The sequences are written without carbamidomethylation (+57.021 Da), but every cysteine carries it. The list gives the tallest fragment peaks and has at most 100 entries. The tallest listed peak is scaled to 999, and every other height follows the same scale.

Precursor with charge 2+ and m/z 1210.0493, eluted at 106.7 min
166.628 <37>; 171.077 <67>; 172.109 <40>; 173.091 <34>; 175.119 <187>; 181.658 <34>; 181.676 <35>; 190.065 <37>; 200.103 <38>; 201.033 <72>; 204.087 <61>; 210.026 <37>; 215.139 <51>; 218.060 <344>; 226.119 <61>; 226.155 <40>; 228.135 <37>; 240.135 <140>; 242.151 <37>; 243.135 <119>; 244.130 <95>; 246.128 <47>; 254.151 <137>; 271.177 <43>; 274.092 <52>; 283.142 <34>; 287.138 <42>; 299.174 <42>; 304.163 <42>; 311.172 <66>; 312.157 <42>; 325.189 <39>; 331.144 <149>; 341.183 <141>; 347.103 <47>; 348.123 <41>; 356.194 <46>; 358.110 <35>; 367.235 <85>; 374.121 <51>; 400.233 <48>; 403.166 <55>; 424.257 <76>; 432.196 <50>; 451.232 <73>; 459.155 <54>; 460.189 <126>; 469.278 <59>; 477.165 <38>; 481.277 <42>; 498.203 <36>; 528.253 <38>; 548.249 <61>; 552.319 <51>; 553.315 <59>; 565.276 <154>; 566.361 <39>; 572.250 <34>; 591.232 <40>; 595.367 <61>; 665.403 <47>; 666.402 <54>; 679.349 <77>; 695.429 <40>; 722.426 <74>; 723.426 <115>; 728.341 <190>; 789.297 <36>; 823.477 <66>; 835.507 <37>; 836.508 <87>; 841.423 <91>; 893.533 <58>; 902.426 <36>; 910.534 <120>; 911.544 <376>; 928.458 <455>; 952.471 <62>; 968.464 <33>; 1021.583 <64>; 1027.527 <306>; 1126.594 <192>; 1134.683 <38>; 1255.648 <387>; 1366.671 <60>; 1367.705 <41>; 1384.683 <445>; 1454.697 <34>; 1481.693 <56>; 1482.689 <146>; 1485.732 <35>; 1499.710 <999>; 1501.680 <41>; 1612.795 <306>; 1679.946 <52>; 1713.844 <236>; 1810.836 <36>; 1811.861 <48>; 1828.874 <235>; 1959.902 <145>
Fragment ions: 175.119 is y1, 304.163 is y2, 451.232 is y3, 565.276 is y4, 728.341 is y5, 841.423 is y6, 928.458 is y7, 1027.527 is y8, 1126.594 is y9, 1255.648 is y10, 1384.683 is y11, 1499.710 is y12, 1612.795 is y13, 1713.844 is y14, 1828.874 is y15, 1959.902 is y16, 218.060 is b2, 331.144 is b3, 460.189 is b4, 591.232 is b5, 287.138 is y2-NH3, 548.249 is y4-NH3, 1366.671 is y11-H2O, 1481.693 is y12-H2O, 1482.689 is y12-NH3, 1811.861 is y15-NH3, 789.297 is b7-H2O, 190.065 is a2, 432.196 is a4, 215.139 is internal TL, 243.135 is internal IE, 348.123 is internal MDT, 374.121 is internal N[Deamidated]EE, 403.166 is internal CIE, 477.165 is internal EMDT
Proposed sequence: GCIEMDTLN[Deamidated]EEVVSLYNFER
Posterior probability: 0.99
Alternatives: none found
Theoretical neutral mass: 2418.0719 Da
Precursor mass error: +5.0 ppm
Explained intensity: 60%
Backbone bonds with an ion: 18 of 19
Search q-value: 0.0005
Source protein: Laminin subunit alpha-5 (LAMA5, O15230)
Residues: 2898-2917
Neutral mass: 2418.084 Da

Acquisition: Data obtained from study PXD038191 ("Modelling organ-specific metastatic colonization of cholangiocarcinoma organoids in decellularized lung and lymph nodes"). The sample under study is from Homo sapiens. Proteolytic enzyme: trypsin. The measurements used Orbitrap Fusion Lumos as the mass spectrometer and HCD for fragmentation.